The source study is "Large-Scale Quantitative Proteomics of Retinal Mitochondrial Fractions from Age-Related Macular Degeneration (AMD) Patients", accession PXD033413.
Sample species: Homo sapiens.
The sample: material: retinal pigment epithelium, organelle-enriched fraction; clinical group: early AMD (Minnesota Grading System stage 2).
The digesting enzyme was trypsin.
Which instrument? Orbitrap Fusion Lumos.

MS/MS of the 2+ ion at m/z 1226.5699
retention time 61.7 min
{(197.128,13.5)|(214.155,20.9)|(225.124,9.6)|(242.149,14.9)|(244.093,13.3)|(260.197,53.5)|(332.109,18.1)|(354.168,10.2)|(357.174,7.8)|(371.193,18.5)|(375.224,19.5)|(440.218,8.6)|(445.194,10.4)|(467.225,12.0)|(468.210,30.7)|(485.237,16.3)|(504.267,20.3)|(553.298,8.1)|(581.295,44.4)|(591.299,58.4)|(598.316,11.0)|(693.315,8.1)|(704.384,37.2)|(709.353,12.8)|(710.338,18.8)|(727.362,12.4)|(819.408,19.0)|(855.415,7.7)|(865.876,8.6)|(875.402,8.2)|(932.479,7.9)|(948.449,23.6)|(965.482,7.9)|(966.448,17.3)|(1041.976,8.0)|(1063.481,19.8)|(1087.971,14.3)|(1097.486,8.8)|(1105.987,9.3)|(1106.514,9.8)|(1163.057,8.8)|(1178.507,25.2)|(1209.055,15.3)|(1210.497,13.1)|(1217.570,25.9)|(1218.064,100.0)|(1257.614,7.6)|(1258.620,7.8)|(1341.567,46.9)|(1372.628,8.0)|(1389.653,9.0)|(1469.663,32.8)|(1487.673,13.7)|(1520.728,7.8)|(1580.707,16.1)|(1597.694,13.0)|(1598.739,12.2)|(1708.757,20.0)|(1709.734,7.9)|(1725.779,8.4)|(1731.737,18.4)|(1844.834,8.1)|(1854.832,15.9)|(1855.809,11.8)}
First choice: QLENLEQQKYDDEDISEDIK 99%
Elemental formula: C103H162N26O43
Calculated monoisotopic mass: 2451.1289 Da
Error: -1.5 ppm
Intensity explained: 86%
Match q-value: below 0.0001
Protein match: V-type proton ATPase subunit H (ATP6V1H, Q9UI12)
Organism: Homo sapiens
Precursor neutral mass: 2451.125 Da
Order taken from the database: Q1-L2, I19-K20
Fragment annotation: 1218.06 [prec-NH3++], 591.30 [y5+], 260.20 [y2+], 1341.57 [y11+], 581.30 [b5-NH3+], 704.38 [y6+], 1469.66 [y12+], 468.21 [b4-NH3+], 1217.57 [prec-H2O++], 1178.51 [y10+], 948.45 [y8+], 214.16 [a2+], 504.27 [y4+], 1708.76 [y14-NH3+], 1063.48 [y9+], 375.22 [y3+], 819.41 [y7+], 710.34 [b6-NH3+], 371.19 [b3+], 1731.74 [b14-NH3+], 332.11 [int SED], 966.45 [b8-NH3+], 485.24 [b4+], 1580.71 [y13-NH3+], 1854.83 [y15+], 242.15 [b2+], 1087.97 [b18-H2O++], 1487.67 [b12-NH3+], 244.09 [int EN], 709.35 [b6-H2O+], 727.36 [b6+], 467.23 [b4-H2O+], 598.32 [b5+], 445.19 [int EDIS], 354.17 [b3-NH3+], 225.12 [b2-NH3+], 1105.99 [y18++], 1389.65 [b11+], 1097.49 [y18-NH3++], 865.88 [b14-H2O++], 1725.78 [y14+], 1844.83 [b15-NH3+], 1372.63 [b11-NH3+], 965.48 [b8-H2O+], 357.17 [int LEN], 1258.62 [b10-NH3+ isotope], 855.42 [b7+], 1257.61 [b10-NH3+]